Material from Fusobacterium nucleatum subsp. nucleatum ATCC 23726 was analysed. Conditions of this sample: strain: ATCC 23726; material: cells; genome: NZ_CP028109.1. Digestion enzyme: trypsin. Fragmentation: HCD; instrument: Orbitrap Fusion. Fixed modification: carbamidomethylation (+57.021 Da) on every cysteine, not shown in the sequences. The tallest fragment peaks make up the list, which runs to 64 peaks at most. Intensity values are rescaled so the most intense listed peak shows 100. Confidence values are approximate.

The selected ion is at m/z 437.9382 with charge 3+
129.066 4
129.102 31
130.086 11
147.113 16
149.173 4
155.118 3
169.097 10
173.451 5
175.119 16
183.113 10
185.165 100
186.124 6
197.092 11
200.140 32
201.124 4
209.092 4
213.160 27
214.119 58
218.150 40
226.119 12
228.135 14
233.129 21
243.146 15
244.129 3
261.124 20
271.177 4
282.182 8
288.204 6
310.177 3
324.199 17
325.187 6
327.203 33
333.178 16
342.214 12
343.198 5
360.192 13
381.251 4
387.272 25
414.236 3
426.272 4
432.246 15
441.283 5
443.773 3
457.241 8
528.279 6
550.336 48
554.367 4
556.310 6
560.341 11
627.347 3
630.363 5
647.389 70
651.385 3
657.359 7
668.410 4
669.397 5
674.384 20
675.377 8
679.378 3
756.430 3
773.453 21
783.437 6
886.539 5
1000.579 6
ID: VIVNLVNKVDAK
Posterior probability: 0.99
Not ruled out: none
PTMs: none
Matched intensity: 48%
Protein: Large ribosomal subunit protein uL4 (rplD, Q8RIF6)
Position in protein: 138-149
Organism: Fusobacterium nucleatum
Residues the ladder does not order: V1-I2
Interpreted peaks:
a2: 185.17
y2: 218.15
internal IVN: 327.20
y2-H2O: 200.14
y1-H2O: 129.10
b2: 213.16
y7: 773.45
y6: 674.38
y1: 147.11
y3: 333.18
y4: 432.25
internal VNK: 342.21
y5: 560.34
y1-NH3: 130.09
internal NKVD: 457.24
y6-NH3: 657.36
y9: 1000.58
y8: 886.54
internal KVD: 343.20
internal VNKV: 441.28
y2-NH3: 201.12
b4: 426.27
y4-H2O: 414.24
y7-NH3: 756.43
y8++: 443.77
Probable co-eluting peptide: AGVPYVIR/2 at m/z 437.76, with b2 129.07, y1 175.12, b3 228.14, y2 288.20, b4 325.19, y3 387.27, y4 550.34, y5 647.39